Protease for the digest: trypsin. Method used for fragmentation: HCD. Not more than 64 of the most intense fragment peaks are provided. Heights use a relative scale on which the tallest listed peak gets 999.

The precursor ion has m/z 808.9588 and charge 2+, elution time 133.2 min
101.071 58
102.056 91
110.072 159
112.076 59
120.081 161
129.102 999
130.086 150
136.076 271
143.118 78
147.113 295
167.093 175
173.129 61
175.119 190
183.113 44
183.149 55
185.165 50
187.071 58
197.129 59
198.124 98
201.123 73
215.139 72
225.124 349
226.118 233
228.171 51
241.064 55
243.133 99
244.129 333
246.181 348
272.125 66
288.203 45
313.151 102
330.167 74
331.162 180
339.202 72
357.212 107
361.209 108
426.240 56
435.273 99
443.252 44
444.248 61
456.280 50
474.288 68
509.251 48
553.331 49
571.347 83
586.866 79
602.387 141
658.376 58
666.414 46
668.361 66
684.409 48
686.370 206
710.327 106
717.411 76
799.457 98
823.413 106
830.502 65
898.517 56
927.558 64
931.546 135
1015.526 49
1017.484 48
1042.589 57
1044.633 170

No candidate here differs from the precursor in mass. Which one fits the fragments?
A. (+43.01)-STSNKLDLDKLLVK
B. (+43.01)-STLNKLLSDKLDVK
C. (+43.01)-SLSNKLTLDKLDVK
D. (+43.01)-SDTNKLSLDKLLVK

(C)

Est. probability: 0.90
Peak assignments: 129.102 = y1-H2O, 130.086 = y1-NH3, 147.113 = y1, 226.118 = b2-H2O, 228.171 = y2-H2O, 244.129 = b2, 246.181 = y2, 313.151 = b3-H2O, 330.167 = int TLD, 331.162 = b3, 357.212 = int LDK, 361.209 = y3, 443.252 = int LTLD, 456.280 = y4-H2O, 474.288 = y4, 586.866 = y10(2+), 602.387 = y5, 717.411 = y6, 830.502 = y7, 931.546 = y8, 1044.633 = y9